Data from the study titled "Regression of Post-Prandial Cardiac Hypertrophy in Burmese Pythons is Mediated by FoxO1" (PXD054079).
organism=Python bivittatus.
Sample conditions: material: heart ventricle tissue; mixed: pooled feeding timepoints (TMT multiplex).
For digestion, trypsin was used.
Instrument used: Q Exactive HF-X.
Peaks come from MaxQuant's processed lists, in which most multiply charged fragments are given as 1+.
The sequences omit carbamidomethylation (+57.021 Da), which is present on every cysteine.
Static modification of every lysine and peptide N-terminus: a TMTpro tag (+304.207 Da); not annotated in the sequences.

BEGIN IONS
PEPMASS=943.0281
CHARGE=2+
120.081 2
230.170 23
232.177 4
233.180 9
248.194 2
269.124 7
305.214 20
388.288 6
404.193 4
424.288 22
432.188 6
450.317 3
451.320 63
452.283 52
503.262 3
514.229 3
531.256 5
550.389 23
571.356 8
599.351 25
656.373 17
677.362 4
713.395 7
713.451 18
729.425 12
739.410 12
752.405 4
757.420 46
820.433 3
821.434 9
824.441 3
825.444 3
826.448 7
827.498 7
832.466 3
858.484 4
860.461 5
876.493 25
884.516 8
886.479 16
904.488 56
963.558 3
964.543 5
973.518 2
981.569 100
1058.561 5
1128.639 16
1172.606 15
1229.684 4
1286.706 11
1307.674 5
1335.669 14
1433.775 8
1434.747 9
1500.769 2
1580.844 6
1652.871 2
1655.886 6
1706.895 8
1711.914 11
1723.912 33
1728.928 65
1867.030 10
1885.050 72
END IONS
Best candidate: FFGTFPGNYVK
Match confidence: high, 99%
Chemical formula: C80[13C]14H135N15[15N]4O21 | Theoretical neutral mass: 1884.0431 Da | Precursor error: -0.8 ppm | Intensity explained: 74% | Bond coverage: 10 of 10 | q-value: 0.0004 | Species: Python bivittatus | Stretches of unproven order: none
What each peak is: 451.32 y1, 550.39 y2, 713.45 y3, 827.50 y4, 884.52 y5, 981.57 y6, 1128.64 y7, 1229.68 y8, 1286.71 y9, 1433.78 y10, 452.28 b1, 599.35 b2, 656.37 b3, 757.42 b4, 904.49 b5, 1058.56 b7, 1172.61 b8, 1335.67 b9, 1434.75 b10, 964.54 y6-NH3, 739.41 b4-H2O, 886.48 b5-H2O, 424.29 a1, 571.36 a2, 729.43 a4, 876.49 a5, 1307.67 a9, 1885.05 precursor, 269.12 internal PGN, 432.19 internal PGNY, 531.26 internal PGNYV, 120.08 imm(F), 305.21 tag ion